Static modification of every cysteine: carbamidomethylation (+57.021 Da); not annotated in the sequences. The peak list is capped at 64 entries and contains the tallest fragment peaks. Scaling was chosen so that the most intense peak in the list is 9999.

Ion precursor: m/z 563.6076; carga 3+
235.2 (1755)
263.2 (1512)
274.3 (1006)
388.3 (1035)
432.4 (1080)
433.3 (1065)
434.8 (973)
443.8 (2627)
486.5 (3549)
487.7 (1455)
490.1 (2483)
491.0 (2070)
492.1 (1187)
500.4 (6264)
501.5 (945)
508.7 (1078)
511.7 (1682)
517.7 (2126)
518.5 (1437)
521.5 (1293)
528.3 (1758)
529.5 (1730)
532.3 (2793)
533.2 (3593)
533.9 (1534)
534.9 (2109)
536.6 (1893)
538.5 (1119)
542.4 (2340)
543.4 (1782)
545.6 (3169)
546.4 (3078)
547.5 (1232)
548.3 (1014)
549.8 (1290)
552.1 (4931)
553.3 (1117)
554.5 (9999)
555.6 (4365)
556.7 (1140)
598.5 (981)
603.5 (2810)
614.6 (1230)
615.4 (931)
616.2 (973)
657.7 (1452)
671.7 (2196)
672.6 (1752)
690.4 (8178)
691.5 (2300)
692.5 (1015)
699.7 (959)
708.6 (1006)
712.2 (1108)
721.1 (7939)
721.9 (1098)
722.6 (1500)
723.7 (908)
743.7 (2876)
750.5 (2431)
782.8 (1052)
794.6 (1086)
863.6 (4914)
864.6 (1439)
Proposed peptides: {"TM[Oxidation]VLHCQLSAEEVR": "high"}
PTMs: oxidation on M2 | Chemical formula: C69H117N21O24S2 | Intensity explained: 26% | Bond coverage: 8 of 13 | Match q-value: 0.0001 | Observed mass: 1687.801 Da
Ions assigned:
274.3,y2+
443.8,b7++
500.4,b8++
532.3,y4+
598.5,b5+
603.5,y5+
690.4,y6+
691.5,y6+ iso1
708.6,b12++
721.1,y12++
794.6,y13++

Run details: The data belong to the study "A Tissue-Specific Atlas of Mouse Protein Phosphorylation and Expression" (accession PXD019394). Source organism: Mus musculus. Sample details: run type: fraction series; material: brain; extract: whole proteome, in-gel tryptic digest; fraction: 5. The digesting enzyme was trypsin. Precursors were fragmented using CID; instrument: LTQ Orbitrap. Fragments were measured at unit resolution, so match them within 0.5 m/z.